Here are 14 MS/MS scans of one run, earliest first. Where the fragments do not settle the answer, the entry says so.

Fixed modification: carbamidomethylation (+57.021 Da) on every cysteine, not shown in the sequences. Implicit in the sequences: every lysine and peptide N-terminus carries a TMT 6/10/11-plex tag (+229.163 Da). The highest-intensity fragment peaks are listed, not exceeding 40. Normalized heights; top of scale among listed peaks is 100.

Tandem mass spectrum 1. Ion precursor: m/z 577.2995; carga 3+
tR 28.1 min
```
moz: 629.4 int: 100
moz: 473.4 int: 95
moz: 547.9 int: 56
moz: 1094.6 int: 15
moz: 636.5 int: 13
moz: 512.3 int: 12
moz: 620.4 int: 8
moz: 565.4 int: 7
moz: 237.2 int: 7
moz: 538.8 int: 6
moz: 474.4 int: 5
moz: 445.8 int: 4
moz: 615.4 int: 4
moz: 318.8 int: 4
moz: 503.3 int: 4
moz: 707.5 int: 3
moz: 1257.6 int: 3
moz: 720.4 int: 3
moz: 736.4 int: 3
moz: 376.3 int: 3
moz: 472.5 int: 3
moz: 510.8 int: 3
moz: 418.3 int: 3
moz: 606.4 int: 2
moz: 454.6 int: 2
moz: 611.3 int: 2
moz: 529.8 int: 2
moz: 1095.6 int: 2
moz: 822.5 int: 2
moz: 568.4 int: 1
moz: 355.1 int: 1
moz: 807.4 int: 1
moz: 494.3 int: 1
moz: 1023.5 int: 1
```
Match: GAGSAM[Oxidation]STDAYPK
Assignment confidence: 99%
Competing matches: -
Labelled peaks:
  237.2 y2++
  318.8 y3++
  376.3 y1
  445.8 b8-H2O++
  454.6 b8++
  473.4 y2
  503.3 b9-H2O++
  512.3 b9++
  538.8 b10-H2O++
  547.9 b10++
  620.4 b11-H2O++
  629.4 b11++
  636.5 y3
  707.5 y4
  720.4 b6
  807.4 b7
  822.5 y5
  1023.5 b9
  1094.6 b10
  1095.6 b10 isotope
  1257.6 b11

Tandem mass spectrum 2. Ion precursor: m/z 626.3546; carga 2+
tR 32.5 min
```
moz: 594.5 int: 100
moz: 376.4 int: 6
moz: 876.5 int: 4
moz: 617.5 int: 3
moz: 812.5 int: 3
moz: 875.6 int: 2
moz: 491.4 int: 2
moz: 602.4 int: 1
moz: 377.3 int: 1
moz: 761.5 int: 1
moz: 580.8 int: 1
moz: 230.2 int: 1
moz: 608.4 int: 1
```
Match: M[Oxidation]AALEDK
Assignment confidence: 75%
Competing matches: M[Oxidation]VPTSDK (10%)
Labelled peaks, assuming the first:
  376.4 y1
  602.4 y3-H2O
  617.5 prec-H2O++
  761.5 b5
  876.5 b6

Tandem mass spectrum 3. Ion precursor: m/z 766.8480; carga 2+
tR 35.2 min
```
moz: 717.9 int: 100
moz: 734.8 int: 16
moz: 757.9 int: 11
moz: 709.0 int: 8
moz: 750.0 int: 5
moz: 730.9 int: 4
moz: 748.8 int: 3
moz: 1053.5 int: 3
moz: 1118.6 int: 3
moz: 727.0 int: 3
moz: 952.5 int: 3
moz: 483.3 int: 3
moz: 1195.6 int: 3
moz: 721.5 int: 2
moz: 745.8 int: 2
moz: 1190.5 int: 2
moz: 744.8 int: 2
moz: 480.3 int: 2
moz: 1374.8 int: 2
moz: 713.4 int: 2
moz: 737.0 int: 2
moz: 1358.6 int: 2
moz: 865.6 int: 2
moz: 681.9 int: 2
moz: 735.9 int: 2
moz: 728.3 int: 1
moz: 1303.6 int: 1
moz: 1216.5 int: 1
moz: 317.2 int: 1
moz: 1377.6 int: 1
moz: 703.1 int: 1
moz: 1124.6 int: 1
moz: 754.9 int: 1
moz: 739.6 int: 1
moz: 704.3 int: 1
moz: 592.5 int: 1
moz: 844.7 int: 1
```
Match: LCCTCEAAYR
Assignment confidence: 90%
Competing matches: -
Labelled peaks:
  480.3 y4
  757.9 prec-H2O++
  1053.5 b6
  1190.5 y9
  1195.6 b8
  1358.6 b9

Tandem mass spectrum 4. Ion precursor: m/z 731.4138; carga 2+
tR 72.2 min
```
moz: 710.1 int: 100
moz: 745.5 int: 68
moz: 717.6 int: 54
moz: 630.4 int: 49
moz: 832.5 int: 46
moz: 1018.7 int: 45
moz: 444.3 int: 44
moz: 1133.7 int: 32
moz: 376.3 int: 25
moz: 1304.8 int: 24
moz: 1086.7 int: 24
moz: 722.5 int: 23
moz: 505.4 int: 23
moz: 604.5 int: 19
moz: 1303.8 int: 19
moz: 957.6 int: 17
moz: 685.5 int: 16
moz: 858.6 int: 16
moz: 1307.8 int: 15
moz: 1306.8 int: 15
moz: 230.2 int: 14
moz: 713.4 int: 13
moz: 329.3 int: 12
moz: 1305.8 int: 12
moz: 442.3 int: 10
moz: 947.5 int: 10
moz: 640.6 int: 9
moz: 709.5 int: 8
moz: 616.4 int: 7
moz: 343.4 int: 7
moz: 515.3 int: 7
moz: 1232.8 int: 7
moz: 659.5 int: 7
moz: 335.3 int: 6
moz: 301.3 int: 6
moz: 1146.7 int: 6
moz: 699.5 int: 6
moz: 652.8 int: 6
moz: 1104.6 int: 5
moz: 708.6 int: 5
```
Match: VDADDIVEK
Assignment confidence: 99%
Competing matches: -
Labelled peaks:
  301.3 a1
  329.3 b1
  376.3 y1
  444.3 b2
  505.4 y2
  515.3 b3
  604.5 y3
  630.4 b4
  699.5 y4-H2O
  717.6 y4
  722.5 prec-H2O++
  745.5 b5
  832.5 y5
  858.6 b6
  947.5 y6
  957.6 b7
  1018.7 y7
  1086.7 b8
  1133.7 y8

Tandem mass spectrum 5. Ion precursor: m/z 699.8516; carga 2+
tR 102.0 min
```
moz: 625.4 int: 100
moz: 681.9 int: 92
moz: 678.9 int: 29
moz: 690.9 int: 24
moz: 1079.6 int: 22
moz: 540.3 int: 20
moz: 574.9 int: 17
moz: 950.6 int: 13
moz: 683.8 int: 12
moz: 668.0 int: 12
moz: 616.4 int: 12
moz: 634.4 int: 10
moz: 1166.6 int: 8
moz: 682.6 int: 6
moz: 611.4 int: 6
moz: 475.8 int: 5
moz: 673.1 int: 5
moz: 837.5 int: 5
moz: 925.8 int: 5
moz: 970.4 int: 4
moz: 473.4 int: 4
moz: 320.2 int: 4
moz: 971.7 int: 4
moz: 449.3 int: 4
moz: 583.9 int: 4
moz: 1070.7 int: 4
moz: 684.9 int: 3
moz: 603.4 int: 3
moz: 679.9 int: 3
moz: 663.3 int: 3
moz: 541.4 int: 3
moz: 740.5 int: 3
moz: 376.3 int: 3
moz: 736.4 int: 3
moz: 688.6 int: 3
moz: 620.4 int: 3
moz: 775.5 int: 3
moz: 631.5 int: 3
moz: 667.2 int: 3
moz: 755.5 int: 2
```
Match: DNYNTLESTL
Assignment confidence: 90%
Competing matches: -
Labelled peaks:
  320.2 y3
  449.3 y4
  663.3 y6
  690.9 prec-H2O++
  736.4 b4
  837.5 b5
  950.6 b6
  1079.6 b7
  1166.6 b8

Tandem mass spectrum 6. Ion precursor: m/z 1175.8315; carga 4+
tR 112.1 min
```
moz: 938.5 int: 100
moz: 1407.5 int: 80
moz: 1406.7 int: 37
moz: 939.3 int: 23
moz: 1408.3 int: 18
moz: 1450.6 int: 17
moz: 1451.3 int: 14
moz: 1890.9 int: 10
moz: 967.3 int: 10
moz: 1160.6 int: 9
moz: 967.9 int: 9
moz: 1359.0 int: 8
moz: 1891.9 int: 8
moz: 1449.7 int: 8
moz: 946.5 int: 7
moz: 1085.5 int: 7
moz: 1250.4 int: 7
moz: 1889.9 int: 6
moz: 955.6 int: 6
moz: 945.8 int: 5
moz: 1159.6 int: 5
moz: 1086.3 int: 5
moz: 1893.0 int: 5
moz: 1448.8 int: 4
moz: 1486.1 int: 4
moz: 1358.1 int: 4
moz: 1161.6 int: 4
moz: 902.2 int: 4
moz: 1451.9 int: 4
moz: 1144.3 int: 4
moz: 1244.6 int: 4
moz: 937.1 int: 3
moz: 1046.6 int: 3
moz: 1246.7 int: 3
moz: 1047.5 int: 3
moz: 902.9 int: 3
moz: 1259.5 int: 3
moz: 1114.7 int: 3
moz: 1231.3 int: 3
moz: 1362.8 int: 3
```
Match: DPSCQTQISDSPADASPPTGLPDAEDSEVSSQKPIEEK
Assignment confidence: 60%
Competing matches: -
Labelled peaks:
  967.3 y23+++
  967.9 y13++
  1046.6 b7
  1159.6 b8
  1246.7 b9
  1358.1 y21++
  1406.7 y22++
  1448.8 b11
  1449.7 y23++
  1889.9 b16

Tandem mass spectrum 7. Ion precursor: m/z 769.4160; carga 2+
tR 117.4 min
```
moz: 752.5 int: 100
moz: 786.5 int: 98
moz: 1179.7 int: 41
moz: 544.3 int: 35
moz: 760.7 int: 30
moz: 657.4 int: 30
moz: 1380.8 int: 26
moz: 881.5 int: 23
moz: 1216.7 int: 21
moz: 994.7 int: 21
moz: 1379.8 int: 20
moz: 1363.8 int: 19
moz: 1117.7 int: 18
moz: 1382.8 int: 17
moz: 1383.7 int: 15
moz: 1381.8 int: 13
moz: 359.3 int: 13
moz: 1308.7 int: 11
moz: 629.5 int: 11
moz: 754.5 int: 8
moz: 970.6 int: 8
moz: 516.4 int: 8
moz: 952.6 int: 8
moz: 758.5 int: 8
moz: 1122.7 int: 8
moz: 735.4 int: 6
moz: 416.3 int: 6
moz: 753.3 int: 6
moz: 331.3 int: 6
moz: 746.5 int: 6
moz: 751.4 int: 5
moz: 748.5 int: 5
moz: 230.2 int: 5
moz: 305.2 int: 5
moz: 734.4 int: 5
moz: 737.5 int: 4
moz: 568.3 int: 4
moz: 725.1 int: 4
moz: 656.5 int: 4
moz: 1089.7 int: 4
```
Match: EGQIEPSFVFR
Assignment confidence: 99%
Competing matches: -
Labelled peaks:
  305.2 y2-NH3
  331.3 a1
  359.3 b1
  416.3 b2
  516.4 a3
  544.3 b3
  568.3 y4
  629.5 a4
  657.4 b4
  734.4 y6-H2O
  735.4 y6-NH3
  752.5 y6
  753.3 y6 isotope
  758.5 a5
  760.7 prec-H2O++
  786.5 b5
  881.5 y7
  952.6 b7-H2O
  970.6 b7
  994.7 y8
  1089.7 a8
  1117.7 b8
  1122.7 y9
  1179.7 y10
  1216.7 b9
  1363.8 b10

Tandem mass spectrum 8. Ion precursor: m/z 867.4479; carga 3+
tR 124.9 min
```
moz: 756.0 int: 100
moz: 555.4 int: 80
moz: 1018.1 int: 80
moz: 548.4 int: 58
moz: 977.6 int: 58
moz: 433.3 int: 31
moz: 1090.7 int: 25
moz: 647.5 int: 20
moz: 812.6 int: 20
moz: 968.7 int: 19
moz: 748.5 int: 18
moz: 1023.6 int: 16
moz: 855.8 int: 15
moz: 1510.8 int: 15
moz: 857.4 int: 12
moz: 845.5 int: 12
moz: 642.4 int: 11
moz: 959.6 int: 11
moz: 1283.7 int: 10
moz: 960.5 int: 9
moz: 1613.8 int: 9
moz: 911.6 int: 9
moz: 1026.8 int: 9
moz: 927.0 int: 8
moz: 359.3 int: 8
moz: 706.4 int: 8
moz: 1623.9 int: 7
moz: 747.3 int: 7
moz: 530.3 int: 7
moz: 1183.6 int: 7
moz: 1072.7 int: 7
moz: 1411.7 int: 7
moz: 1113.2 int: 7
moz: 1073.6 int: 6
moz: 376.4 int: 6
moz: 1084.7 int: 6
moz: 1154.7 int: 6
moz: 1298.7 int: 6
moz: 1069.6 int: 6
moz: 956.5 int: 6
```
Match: EPVPMQDQEQVLNDTVDGK
Assignment confidence: 99%
Competing matches: -
Labelled peaks:
  359.3 b1
  376.4 y1
  433.3 y2
  530.3 y3-H2O
  548.4 y3
  555.4 b3
  642.4 b9++
  647.5 y4
  706.4 b10++
  748.5 y5
  756.0 b11++
  812.6 b12++
  845.5 y13++ or y6-H2O
  911.6 b6
  927.0 b14++
  959.6 y7-H2O
  968.7 b15-H2O++
  977.6 y7
  1018.1 b16-H2O++
  1023.6 y16++
  1026.8 b16++
  1072.7 y8-H2O
  1084.7 b17++
  1090.7 y8
  1154.7 b8
  1283.7 b9
  1411.7 b10
  1510.8 b11
  1623.9 b12

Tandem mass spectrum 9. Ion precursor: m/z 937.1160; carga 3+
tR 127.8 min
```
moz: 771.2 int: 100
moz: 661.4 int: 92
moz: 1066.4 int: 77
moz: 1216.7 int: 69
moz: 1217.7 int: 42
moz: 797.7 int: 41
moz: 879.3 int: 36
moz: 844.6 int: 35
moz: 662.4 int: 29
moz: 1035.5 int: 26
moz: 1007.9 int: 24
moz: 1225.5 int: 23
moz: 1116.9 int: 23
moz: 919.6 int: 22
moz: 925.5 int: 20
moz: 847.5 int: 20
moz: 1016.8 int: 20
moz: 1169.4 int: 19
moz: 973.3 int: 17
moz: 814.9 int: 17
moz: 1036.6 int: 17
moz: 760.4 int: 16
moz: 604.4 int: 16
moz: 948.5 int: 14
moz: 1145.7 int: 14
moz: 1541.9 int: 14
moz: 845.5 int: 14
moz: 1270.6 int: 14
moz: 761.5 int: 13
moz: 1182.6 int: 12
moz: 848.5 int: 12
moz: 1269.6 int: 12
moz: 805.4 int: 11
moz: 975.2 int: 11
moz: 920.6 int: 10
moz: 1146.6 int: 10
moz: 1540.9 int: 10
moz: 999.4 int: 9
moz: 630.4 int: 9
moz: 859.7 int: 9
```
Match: EGDVTIGEDAPNLSFSTSVGNEDAR
Assignment confidence: 99%
Competing matches: -
Labelled peaks:
  604.4 y5
  630.4 b4
  661.4 y6
  662.4 y6 isotope
  760.4 y7
  771.2 b13++
  797.7 y15++
  814.9 b14++
  844.6 b6
  845.5 b6 isotope
  847.5 y8
  848.5 y8 isotope
  879.3 b15-H2O++
  948.5 y9
  1016.8 b18-H2O++
  1035.5 y10
  1036.6 y10 isotope
  1066.4 b19-H2O++
  1145.7 b9
  1146.6 b9 isotope
  1182.6 y11
  1216.7 b10
  1217.7 b10 isotope
  1225.5 b22++
  1269.6 y12
  1540.9 b13

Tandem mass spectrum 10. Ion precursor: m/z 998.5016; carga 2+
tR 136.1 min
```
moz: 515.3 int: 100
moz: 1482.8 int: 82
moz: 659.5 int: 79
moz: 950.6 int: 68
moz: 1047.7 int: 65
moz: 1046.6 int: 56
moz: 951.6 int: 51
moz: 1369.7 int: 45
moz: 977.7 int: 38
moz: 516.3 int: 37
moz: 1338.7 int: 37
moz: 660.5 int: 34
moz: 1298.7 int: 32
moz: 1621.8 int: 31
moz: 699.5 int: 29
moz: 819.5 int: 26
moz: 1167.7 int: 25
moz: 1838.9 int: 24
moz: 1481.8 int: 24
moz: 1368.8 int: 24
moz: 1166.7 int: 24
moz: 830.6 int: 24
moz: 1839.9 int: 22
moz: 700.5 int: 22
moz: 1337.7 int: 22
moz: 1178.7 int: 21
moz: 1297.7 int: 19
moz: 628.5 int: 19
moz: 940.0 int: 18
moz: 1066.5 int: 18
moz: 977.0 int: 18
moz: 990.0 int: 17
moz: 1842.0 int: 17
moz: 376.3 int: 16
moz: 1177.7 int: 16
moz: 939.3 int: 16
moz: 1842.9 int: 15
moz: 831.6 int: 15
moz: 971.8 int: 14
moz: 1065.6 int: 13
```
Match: GLDIAMTDMCPGEK
Assignment confidence: 99%
Competing matches: -
Labelled peaks:
  376.3 y1
  515.3 b3
  516.3 b3 isotope
  628.5 b4
  659.5 y4
  660.5 y4 isotope
  699.5 b5
  819.5 y5
  830.6 b6
  831.6 b6 isotope
  950.6 y6
  951.6 y6 isotope
  1046.6 b8
  1065.6 y7
  1166.7 y8
  1177.7 b9
  1297.7 y9
  1337.7 b10
  1368.8 y10
  1481.8 y11

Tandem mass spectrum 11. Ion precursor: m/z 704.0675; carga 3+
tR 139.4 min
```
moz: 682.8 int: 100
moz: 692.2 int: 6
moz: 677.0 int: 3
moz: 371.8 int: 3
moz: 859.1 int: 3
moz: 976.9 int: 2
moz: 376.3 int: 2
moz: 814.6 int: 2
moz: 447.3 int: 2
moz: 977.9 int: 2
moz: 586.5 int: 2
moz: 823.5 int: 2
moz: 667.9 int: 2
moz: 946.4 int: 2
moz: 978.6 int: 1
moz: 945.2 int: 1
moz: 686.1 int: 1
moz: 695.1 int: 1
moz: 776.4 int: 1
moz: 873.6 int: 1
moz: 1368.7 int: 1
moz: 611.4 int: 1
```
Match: ALAFNGVM[Oxidation]FGDRPLK
Assignment confidence: 90%
Competing matches: -
Labelled peaks:
  371.8 y4++
  376.3 y1
  682.8 y10++
  859.1 b14-H2O++
  1368.7 b11

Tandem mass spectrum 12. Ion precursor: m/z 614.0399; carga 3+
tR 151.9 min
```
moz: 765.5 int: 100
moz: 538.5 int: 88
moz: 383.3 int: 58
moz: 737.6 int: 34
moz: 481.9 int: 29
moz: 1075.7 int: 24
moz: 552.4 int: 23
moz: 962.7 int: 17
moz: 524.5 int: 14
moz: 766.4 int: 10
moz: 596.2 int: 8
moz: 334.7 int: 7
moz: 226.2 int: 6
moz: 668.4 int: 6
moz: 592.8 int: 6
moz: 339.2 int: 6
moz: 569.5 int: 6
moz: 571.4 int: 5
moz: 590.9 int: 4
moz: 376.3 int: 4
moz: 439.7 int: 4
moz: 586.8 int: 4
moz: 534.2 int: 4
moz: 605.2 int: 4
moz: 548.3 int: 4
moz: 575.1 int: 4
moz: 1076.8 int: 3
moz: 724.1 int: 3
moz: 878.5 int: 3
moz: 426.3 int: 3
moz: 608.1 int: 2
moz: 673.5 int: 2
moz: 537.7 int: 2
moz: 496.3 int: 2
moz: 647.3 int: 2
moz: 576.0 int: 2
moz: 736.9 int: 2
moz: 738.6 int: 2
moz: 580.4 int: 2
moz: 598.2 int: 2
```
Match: LILPAPQIPPPNNAR
Assignment confidence: 90%
Competing matches: -
Labelled peaks:
  334.7 y6++
  383.3 y7++
  439.7 y8++
  481.9 b7++
  538.5 b8++
  552.4 y10++
  569.5 b3
  571.4 y5
  586.8 b9++
  668.4 y6
  737.6 b5
  738.6 b5 isotope
  765.5 y7
  766.4 y7 isotope
  878.5 y8
  962.7 b7
  1075.7 b8
  1076.8 b8 isotope

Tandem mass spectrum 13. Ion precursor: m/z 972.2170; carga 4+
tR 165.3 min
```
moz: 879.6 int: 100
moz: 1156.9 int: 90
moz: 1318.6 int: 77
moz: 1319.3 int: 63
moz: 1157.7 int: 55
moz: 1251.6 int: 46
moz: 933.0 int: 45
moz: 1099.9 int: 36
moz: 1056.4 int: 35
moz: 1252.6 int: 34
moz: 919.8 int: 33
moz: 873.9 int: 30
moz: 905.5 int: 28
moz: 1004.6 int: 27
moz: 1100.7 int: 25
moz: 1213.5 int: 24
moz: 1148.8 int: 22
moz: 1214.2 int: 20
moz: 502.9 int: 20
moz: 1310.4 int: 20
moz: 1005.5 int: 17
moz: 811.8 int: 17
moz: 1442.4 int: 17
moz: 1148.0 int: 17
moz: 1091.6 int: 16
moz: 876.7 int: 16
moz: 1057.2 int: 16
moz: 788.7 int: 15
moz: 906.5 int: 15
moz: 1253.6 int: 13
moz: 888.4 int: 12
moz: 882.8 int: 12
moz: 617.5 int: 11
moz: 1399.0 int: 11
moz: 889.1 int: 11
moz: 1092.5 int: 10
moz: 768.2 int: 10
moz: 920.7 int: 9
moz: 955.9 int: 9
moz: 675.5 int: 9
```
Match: MDQADDVSCPLLNSCLSESPVVLQCTHVTPQR
Assignment confidence: 90%
Competing matches: -
Labelled peaks:
  502.9 b7++
  675.5 b4
  768.2 y13++
  811.8 y14++
  879.6 y23+++
  888.4 b6-NH3 or b14++
  905.5 b6
  906.5 b6 isotope
  919.8 y16++
  1004.6 b7
  1005.5 b7 isotope
  1056.4 y18++
  1091.6 b8
  1092.5 b8 isotope
  1099.9 y19++
  1156.9 y20++
  1213.5 y21++
  1251.6 b9
  1252.6 b9 isotope
  1318.6 y23++

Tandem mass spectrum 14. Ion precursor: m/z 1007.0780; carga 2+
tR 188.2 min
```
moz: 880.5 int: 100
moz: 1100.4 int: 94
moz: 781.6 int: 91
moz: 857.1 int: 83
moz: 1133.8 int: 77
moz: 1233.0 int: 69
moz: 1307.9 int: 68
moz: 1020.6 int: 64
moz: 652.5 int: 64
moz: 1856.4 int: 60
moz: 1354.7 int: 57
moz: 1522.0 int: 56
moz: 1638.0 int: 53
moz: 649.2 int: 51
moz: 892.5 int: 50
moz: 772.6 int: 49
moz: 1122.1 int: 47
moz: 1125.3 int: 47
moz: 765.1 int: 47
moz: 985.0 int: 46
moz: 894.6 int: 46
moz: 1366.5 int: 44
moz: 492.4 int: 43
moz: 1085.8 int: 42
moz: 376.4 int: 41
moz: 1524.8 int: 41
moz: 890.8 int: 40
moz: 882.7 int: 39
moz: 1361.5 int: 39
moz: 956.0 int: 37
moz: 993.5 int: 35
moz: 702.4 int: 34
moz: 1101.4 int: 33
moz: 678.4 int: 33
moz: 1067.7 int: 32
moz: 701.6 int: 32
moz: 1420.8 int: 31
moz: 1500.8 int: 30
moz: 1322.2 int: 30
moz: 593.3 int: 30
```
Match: FDTLWQLVEYLK
Assignment confidence: 99%
Competing matches: -
Labelled peaks:
  376.4 y1
  492.4 b2
  593.3 b3
  652.5 y3
  781.6 y4
  880.5 y5
  892.5 b5
  993.5 y6
  1020.6 b6
  1122.1 y7
  1133.8 b7
  1307.9 y8
  1420.8 y9
  1522.0 y10
  1524.8 b10
  1638.0 b11

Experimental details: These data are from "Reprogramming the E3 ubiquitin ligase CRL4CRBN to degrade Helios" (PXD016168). Material from Homo sapiens was analysed. The sample: run type: fraction series; strain: Jurkat; material: cells; health: T-cell acute lymphoblastic leukemia cell line; time: 4 hours; tmt channels: vehicle (DMSO) x3, ALV1 1 µM, ALV2 1 µM; fraction: 16. Peptides were generated by digestion with trypsin. Fragmentation by CID; spectra measured on Orbitrap Fusion Lumos. Fragment tolerance: 0.5 m/z.